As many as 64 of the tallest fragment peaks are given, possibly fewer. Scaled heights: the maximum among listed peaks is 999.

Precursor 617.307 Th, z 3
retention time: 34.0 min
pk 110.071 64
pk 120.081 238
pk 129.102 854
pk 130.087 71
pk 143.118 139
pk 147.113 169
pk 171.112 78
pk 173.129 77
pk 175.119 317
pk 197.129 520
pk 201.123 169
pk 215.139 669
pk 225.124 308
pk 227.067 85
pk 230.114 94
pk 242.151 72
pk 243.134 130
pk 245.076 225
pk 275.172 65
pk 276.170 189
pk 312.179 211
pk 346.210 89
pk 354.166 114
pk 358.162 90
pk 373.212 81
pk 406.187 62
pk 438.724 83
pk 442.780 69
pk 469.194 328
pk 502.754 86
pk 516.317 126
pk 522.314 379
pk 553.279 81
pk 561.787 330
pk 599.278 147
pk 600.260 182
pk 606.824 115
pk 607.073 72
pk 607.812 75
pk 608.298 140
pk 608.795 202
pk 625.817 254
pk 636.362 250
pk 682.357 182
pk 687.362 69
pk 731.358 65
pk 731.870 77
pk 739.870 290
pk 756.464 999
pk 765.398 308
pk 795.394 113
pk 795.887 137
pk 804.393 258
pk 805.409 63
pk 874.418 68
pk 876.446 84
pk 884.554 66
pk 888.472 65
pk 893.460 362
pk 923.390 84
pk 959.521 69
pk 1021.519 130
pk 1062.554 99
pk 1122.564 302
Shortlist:
#1 ELEDLQTQQENPLHR	almost certain, 99%
Monoisotopic mass: 1848.8966 Da; Matched intensity: 53%; Backbone bonds with an ion: 12 of 14; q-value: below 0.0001; Species: Mus musculus; Measured neutral mass: 1848.899 Da; Order not fixed by the main ion series: E1-L2, P12-L13
Assigned peaks: 110.071 = Imm-H, 175.119 = y1, 215.139 = a2, 225.124 = b2-H2O, 227.067 = ED-H2O internal, 230.114 = QT internal, 242.151 = LQ internal, 243.134 = b2, 245.076 = ED internal, 312.179 = y2, 354.166 = b3-H2O, 358.162 = LED internal, 438.724 = y7-NH3^2+, 469.194 = b4-H2O, 502.754 = y8-NH3^2+, 522.314 = y4, 553.279 = y9-NH3^2+, 561.787 = y9^2+, 625.817 = y10^2+, 636.362 = y5, 682.357 = y11^2+, 731.358 = y12-NH3^2+, 739.870 = y12^2+, 765.398 = y6, 795.394 = y13-H2O^2+, 795.887 = y13-NH3^2+, 804.393 = y13^2+, 893.460 = y7, 1021.519 = y8, 1122.564 = y9

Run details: Taxon: Mus musculus. The sample: material: primary myoblasts; genotype: floxed control (Tnf flox); time: 2 days differentiation; extract: cytoplasmic protein fraction. Proteolysis: trypsin. Fragment spectra were generated by HCD and measured on Orbitrap Exploris 480.